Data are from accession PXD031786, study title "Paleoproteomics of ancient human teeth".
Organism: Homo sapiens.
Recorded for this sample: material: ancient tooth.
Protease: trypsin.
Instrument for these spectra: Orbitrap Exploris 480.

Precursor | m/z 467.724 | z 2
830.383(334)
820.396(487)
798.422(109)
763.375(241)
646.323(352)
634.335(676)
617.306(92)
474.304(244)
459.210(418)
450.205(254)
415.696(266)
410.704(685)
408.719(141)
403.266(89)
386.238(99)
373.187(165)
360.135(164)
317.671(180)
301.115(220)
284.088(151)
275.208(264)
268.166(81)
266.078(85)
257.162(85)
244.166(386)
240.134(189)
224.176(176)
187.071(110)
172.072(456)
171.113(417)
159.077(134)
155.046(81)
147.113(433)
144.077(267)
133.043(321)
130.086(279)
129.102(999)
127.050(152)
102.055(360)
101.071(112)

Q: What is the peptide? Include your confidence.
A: NGEC[+57.0215]AQKK
ID confidence: near certain, 99%

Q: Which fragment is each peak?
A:
101.071: Imm-Q
102.055: Imm-E
129.102: y1-H2O
130.086: y1-NH3
133.043: Imm-C(cam)
144.077: a2
147.113: y1
155.046: b2-NH3
159.077: internal GE-CO
172.072: b2
187.071: internal GE
257.162: internal QK
275.208: y2
284.088: b3-NH3
301.115: b3
317.671: y5^2
360.135: internal C[+57.0215]AQ
373.187: y6-H2O^2
386.238: y3-NH3
403.266: y3
410.704: y7^2
459.210: parent-NH3^2
474.304: y4
617.306: y5-NH3
634.335: y5
763.375: y6
820.396: y7

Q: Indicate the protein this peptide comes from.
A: Beta-lactoglobulin (LGB, P02754, Bos taurus), residues 79 to 86.

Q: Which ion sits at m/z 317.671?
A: m/z: 317.671 | Ion: y5^2 | Description: the last 5 residues (CAQKK), charge 2+

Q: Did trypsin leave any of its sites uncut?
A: Missed after K7; count 1.

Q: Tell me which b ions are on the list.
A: b2 and b3.